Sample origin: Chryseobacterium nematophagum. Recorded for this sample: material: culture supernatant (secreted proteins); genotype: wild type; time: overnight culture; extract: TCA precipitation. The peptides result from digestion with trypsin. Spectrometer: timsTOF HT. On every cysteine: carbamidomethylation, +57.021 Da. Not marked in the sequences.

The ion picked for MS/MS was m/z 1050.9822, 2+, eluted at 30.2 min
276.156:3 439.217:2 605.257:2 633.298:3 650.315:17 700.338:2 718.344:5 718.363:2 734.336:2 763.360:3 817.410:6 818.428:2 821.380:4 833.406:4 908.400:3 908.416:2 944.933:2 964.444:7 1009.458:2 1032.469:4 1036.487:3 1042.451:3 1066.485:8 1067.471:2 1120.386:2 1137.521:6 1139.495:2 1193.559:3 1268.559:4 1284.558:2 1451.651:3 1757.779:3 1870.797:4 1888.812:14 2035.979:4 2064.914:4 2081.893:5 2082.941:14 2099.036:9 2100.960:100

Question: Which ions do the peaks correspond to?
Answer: 276.156 (y(2)) | 439.217 (y(3)) | 650.315 (y(5)) | 821.380 (y(7)) | 908.416 (y(8)) | 1009.458 (y(9)) | 1066.485 (y(10)) | 1137.521 (y(11)) | 1284.558 (y(12)) | 1757.779 (y(17)) | 1888.812 (y(18)) | 718.344 (b(7)) | 817.410 (b(8)) | 964.444 (b(9)) | 1193.559 (b(12)) | 1451.651 (b(15)) | 633.298 (y(5)-NH3) | 1870.797 (y(18)-H2O) | 700.338 (b(7)-H2O) | 2100.960 (precursor)

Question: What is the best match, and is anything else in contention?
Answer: VIMSGTEVM(+15.99)AGTSGNPNYEK [0.98]

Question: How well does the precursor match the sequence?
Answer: By calculation the m/z is 1050.9825, which means an error of -0.2 ppm.

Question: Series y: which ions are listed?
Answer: y2, y3, y5, y7, y8, y9, y10, y11, y12, y17 and y18.

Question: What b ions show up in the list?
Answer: b7, b8, b9, b12 and b15.

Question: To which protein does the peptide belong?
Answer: Lipoprotein (D1632_13195, A0A3M7L8L6), residues 165 to 184 (other genes whose proteins hold it: 1).